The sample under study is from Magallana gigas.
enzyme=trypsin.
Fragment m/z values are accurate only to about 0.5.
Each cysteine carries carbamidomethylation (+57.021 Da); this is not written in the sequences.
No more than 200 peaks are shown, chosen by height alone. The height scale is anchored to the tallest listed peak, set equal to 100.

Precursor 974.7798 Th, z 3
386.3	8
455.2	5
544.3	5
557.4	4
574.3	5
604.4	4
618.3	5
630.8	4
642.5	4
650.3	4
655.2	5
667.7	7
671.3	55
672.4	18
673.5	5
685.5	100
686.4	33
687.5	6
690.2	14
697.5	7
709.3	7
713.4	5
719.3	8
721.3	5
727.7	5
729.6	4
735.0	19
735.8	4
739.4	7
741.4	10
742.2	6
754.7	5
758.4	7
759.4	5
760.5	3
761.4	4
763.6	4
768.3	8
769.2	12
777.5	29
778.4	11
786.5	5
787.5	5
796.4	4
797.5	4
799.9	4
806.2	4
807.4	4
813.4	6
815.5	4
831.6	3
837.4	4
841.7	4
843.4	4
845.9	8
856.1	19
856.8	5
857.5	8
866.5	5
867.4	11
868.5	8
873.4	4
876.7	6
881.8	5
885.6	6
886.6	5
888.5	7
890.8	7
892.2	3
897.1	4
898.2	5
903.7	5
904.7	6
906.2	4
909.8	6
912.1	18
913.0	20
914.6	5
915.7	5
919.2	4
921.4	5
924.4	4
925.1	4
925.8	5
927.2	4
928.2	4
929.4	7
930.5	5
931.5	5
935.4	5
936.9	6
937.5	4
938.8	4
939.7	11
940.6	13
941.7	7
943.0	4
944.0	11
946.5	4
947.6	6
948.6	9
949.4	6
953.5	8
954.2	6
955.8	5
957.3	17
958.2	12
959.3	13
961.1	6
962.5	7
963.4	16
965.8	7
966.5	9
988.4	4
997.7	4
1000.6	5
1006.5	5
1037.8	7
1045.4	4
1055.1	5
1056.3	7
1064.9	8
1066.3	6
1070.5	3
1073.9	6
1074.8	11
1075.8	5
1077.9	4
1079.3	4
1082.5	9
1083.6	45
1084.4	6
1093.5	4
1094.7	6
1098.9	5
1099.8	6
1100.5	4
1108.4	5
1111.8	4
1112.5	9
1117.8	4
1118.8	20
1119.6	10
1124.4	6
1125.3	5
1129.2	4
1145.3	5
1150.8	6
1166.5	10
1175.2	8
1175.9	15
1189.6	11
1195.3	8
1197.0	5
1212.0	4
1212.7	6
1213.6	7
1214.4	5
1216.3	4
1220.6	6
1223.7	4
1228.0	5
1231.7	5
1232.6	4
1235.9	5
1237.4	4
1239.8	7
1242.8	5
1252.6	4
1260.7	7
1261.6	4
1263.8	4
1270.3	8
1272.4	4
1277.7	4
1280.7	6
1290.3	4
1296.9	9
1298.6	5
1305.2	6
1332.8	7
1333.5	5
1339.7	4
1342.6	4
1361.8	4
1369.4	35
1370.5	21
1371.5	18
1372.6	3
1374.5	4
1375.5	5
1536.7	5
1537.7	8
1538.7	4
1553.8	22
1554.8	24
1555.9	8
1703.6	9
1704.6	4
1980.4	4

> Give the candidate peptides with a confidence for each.
GNCLELAGNGILNQVPCSTFSSGCPNR (0.99)

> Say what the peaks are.
386.3 y(3) | 574.3 b(5) | 685.5 y(12)^2 | 690.2 y(6) | 735.0 y(13)^2 | 741.4 b(7)-17 | 742.2 b(7)-17 isotope | 758.4 b(7) | 768.3 b(15)-18^2 | 777.5 b(15)^2 or y(7) | 815.5 b(8) | 856.1 y(15)^2 | 924.4 y(8) | 929.4 b(9) | 930.5 b(9) isotope | 940.6 b(18)-18^2 | 1082.5 b(11)-17 | 1112.5 y(10) | 1118.8 y(21)^2 | 1175.2 y(22)^2 | 1212.7 b(12) | 1272.4 y(11) | 1369.4 y(12) | 1370.5 y(12) isotope | 1553.8 b(15) | 1554.8 b(15) isotope

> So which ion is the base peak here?
What appears at m/z 685.5 is y(12)^2, namely the last 12 residues (PCSTFSSGCPNR), charge 2+.

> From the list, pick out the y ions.
y3, y6, y8, y10, y11, y12, y13, y15, y21 and y22.